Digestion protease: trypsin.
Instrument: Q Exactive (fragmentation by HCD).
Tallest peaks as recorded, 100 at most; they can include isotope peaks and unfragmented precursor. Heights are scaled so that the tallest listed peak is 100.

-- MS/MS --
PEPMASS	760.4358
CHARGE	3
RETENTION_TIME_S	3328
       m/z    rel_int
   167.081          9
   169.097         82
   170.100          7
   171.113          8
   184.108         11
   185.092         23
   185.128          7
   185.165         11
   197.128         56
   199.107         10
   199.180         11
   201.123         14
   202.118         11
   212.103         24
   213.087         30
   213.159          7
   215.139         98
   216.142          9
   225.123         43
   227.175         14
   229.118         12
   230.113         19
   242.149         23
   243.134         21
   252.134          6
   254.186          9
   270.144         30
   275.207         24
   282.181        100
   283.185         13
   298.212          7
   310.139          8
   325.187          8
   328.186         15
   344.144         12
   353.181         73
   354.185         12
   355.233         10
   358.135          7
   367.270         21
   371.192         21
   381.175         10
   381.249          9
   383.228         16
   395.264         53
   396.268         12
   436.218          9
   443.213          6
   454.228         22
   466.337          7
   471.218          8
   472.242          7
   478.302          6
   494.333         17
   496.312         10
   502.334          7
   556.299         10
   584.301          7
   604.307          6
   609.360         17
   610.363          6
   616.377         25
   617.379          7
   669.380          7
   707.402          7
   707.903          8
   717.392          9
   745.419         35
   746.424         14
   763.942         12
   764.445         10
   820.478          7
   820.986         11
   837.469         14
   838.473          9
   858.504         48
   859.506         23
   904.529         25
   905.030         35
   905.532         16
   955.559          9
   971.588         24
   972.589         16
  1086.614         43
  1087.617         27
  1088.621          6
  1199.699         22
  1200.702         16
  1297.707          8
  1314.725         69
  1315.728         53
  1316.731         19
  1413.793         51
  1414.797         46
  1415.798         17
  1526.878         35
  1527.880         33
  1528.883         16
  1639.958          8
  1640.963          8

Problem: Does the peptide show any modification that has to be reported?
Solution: No, nothing to report.

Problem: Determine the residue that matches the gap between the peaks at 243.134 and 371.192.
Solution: That is a gap of 128.058, so it matches glutamine (Q) (residue mass 128.059).

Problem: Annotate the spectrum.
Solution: 275.207 is y2; 502.334 is y4; 616.377 is y5; 745.419 is y6; 858.504 is y7; 971.588 is y8; 1086.614 is y9; 1199.699 is y10; 1314.725 is y11; 1413.793 is y12; 707.402 is y12^2; 1526.878 is y13; 763.942 is y13^2; 1639.958 is y14; 820.478 is y14^2; 904.529 is y16^2; 243.134 is b2; 371.192 is b3; 472.242 is b4; 1297.707 is y11-NH3; 225.123 is b2-H2O; 353.181 is b3-H2O; 454.228 is b4-H2O; 215.139 is a2; 169.097 is internal PA; 171.113 is internal TP-CO; 185.128 is internal AI; 185.165 is internal LV-CO; 199.107 is internal TP; 199.180 is internal IL-CO; 201.123 is internal DL-CO; 202.118 is internal QT-CO; 212.103 is internal QT-H2O; 213.159 is internal LV; 227.175 is internal IL; 229.118 is internal DL; 230.113 is internal QT; 242.149 is internal LQ; 252.134 is internal TPA-H2O; 270.144 is internal TPA; 282.181 is internal PAI; 298.212 is internal AIL; 328.186 is internal LVD; 344.144 is internal DLD; 358.135 is internal ENN; 383.228 is internal TPAI; 395.264 is internal PAIL; 443.213 is internal VDLD; 471.218 is internal LENN; 494.333 is internal PAILV; 609.360 is internal PAILVD; 170.100 is internal PA iso1; 216.142 is a2 iso1; 283.185 is internal PAI iso1; 354.185 is b3-H2O iso1; 396.268 is internal PAIL iso1; 610.363 is internal PAILVD iso1; 617.379 is y5 iso1; 707.903 is y12^2 iso1; 746.424 is y6 iso1; 764.445 is y13^2 iso1; 820.986 is y14^2 iso1; 859.506 is y7 iso1; 905.030 is y16^2 iso1; 905.532 is y16^2 iso2; 972.589 is y8 iso1; 1087.617 is y9 iso1; 1088.621 is y9 iso2; 1200.702 is y10 iso1; 1315.728 is y11 iso1; 1316.731 is y11 iso2; 1414.797 is y12 iso1; 1415.798 is y12 iso2; 1527.880 is y13 iso1; 1528.883 is y13 iso2; 1640.963 is y14 iso1

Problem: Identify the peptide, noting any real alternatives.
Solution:
#1 ELQTPAILVDLDILENNIKK (99%)

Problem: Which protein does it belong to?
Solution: Alanine racemase domain protein (TEPIRE1_0050, F4LRJ9, Tepidanaerobacter acetatoxydans), residues 5 to 24.

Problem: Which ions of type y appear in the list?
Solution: y2, y4, y5, y6, y7, y8, y9, y10, y11, y12, y13, y14 and y16.

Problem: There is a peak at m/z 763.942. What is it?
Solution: m/z 763.942 is y13^2: the last 13 residues (LVDLDILENNIKK), charge 2+.